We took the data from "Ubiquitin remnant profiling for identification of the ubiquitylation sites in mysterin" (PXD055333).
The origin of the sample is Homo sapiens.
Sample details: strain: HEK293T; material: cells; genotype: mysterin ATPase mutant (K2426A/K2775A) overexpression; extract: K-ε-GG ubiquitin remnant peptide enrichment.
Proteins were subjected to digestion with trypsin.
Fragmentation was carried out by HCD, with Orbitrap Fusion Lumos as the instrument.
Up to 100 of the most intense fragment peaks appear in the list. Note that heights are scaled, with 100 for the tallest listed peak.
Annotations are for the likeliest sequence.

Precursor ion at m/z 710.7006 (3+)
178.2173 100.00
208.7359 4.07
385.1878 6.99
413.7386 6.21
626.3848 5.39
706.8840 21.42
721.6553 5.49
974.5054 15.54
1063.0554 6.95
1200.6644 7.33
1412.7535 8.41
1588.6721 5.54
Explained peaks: 385.1878 (b4-18), 706.8840 (y11^2), 974.5054 (y7), 1200.6644 (y9), 1412.7535 (y11)
ID: GMITVTDPDLIEK(+114.04)SNLNR
P(correct): 60%
Precursor neutral mass: 2129.080 Da